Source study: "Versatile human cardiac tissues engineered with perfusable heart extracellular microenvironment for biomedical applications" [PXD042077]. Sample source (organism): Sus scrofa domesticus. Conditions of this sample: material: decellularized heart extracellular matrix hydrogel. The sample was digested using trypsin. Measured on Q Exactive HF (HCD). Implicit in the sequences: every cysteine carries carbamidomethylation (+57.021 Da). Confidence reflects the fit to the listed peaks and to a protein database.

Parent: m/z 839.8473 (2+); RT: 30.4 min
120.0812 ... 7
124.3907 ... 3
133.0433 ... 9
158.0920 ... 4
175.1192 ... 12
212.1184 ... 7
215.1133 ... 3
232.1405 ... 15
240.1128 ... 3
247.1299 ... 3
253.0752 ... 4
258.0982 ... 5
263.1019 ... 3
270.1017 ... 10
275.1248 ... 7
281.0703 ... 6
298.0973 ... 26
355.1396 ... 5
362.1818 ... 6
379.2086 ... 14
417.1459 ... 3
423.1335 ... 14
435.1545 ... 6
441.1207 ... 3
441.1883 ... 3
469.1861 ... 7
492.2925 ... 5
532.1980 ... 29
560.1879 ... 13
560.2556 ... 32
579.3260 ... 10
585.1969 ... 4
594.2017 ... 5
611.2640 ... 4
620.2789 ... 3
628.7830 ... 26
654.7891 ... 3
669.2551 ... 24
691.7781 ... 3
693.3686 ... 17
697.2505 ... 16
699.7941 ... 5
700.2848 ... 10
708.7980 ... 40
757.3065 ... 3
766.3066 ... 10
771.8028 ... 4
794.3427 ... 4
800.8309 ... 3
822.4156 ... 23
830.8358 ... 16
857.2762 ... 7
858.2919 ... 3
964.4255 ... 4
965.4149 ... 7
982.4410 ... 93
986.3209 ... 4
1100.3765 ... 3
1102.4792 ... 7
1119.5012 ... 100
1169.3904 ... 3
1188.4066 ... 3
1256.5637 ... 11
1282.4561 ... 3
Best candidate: FDCHHCENSLFGR (prob. 0.99)
PTMs: only the fixed ones; Molecular formula: C70H99N23O22S2; Monoisotopic mass: 1677.6776 Da; Precursor mass error: +1.4 ppm; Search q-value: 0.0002; Order not shown by the fragments: none
Ion assignments:
- y1, 175.1192
- y2, 232.1405
- y3, 379.2086
- y4, 492.2925
- y5, 579.3260
- y6, 693.3686
- y7, 822.4156
- y8, 982.4410
- y9, 1119.5012
- y9²⁺, 560.2556
- y10, 1256.5637
- y10²⁺, 628.7830
- y11²⁺, 708.7980
- y12²⁺, 766.3066
- b2, 263.1019
- b3, 423.1335
- b4, 560.1879
- b5, 697.2505
- b6, 857.2762
- b7, 986.3209
- b8, 1100.3765
- b9²⁺, 594.2017
- y1-NH3, 158.0920
- y2-NH3, 215.1133
- y3-NH3, 362.1818
- y8-H2O, 964.4255
- y8-NH3, 965.4149
- y9-NH3, 1102.4792
- y11-H2O²⁺, 699.7941
- y11-NH3²⁺, 700.2848
- y12-H2O²⁺, 757.3065
- b9-H2O, 1169.3904
- b9-H2O²⁺, 585.1969
- a4, 532.1980
- a5, 669.2551
- parent-H2O²⁺, 830.8358
- internal-HH-CO, 247.1299
- internal-CH-CO, 270.1017
- internal-HH, 275.1248
- internal-CH, 298.0973
- internal-CHH, 435.1545
- immonium F, 120.0812
- immonium C(cam), 133.0433